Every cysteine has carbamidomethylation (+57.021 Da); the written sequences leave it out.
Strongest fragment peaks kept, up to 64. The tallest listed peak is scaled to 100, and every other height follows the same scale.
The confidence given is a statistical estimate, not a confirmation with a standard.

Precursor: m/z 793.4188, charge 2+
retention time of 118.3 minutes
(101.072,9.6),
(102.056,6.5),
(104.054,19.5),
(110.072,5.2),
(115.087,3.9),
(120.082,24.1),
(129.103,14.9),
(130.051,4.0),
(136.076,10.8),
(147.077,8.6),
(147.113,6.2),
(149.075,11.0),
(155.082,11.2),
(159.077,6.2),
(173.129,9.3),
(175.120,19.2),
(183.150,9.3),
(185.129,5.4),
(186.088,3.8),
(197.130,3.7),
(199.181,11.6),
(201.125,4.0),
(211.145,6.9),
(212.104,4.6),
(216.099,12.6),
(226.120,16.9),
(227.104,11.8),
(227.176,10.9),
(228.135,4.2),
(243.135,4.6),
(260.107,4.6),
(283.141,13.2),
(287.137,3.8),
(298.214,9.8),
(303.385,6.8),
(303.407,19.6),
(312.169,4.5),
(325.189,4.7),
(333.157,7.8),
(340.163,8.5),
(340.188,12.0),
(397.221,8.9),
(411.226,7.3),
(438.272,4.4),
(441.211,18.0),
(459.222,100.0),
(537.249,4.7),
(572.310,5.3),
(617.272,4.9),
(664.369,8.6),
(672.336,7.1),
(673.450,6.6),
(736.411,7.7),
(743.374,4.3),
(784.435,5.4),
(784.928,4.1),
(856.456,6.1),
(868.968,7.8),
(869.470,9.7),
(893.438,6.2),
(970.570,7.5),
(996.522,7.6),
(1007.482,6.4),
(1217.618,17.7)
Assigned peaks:
y6 459.222
y7 +I 572.310
b3 +FGQ 333.157
b6 +PEI 672.336
b7 +A 743.374
b8 +L 856.456
y1-H2O 102.056
y2-H2O 159.077
y3-H2O 216.099
y4-H2O 287.137
y6-H2O 441.211
b10-H2O 996.522
int. GAG 186.088
int. PGA 226.120
int. GQP 283.141
int. IAL 298.214
int. PGAGG 340.163
int. PEI 340.188
int. PEIA 411.226
imm Q 101.072
imm F 120.082
Interpretation: FGQPEIALGTIPGAGGT [90%]
Modified residues: none; Theoretical neutral mass: 1584.8148 Da; Mass error: +5.2 ppm; Explained intensity: 45%; Cleavages seen: 6 of 16; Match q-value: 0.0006; From protein: Probable enoyl-CoA hydratase, mitochondrial (Echs1, Q7JR58); Organism: Drosophila melanogaster; Observed mass: 1584.823 Da; Order taken from the database: F1-Q3, P4-I6, G9-T10, P12-T17

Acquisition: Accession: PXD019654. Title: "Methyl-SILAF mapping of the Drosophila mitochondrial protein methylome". The specimen is from Drosophila melanogaster. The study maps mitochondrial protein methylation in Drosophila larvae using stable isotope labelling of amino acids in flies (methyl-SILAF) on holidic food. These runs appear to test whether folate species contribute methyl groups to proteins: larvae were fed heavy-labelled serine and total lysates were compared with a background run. Digest: trypsin. The fragmentation method was HCD.